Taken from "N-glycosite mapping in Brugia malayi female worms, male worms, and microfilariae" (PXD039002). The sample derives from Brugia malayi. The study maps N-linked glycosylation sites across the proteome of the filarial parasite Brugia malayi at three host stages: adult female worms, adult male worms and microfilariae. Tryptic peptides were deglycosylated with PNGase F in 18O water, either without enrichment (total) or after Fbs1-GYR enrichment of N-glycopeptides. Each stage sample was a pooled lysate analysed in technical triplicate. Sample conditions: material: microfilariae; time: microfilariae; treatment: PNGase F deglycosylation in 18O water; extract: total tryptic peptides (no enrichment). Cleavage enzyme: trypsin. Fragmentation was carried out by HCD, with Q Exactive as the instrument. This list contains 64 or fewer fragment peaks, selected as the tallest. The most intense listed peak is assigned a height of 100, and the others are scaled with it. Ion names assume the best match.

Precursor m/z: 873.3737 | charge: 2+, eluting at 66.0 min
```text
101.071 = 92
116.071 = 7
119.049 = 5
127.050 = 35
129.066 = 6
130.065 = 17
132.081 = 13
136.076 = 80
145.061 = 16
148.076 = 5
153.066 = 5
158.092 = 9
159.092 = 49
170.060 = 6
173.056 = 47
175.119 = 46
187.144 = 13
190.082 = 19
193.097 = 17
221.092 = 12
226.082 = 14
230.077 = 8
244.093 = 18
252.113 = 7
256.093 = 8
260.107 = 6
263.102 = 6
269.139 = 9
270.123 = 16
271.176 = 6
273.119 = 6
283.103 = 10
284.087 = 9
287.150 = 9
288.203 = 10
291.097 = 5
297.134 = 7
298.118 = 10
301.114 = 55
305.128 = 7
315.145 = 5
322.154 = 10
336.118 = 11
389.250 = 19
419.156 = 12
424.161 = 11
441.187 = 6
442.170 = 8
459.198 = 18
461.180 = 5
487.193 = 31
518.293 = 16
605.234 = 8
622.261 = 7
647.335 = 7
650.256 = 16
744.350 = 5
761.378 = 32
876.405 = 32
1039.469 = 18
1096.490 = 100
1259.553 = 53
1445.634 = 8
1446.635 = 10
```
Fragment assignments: 175.119 -> y(1) +R | 288.203 -> y(2) +I | 389.250 -> y(3) +T | 518.293 -> y(4) +E | 647.335 -> y(5) +E | 761.378 -> y(6) +N | 876.405 -> y(7) +D | 1039.469 -> y(8) +Y | 1096.490 -> y(9) +G | 1259.553 -> y(10) +Y | 1445.634 -> y(11) +W | 173.056 -> b(2) +GD | 301.114 -> b(3) +Q | 487.193 -> b(4) +W | 650.256 -> b(5) +Y | 158.092 -> y(1)-NH3 | 271.176 -> y(2)-NH3 | 744.350 -> y(6)-NH3 | 283.103 -> b(3)-H2O | 284.087 -> b(3)-NH3 | 145.061 -> a(2) | 273.119 -> a(3) | 459.198 -> a(4) | 622.261 -> a(5) | 193.097 -> internal YG-CO | 221.092 -> internal YG | 230.077 -> internal DN | 244.093 -> internal DQ | 287.150 -> internal QW-CO | 315.145 -> internal QW | 336.118 -> internal GYD | 101.071 -> immonium Q | 136.076 -> immonium Y | 159.092 -> immonium W | 1446.635 -> y(11) 13C
Ranking:
#1 GDQWYGYDNEETIR | high, 99%
Mods: none
Calculated mass: 1744.7329 Da
Precursor mass error: -0.0 ppm
Bond coverage: 12 of 13
Observed mass: 1744.733 Da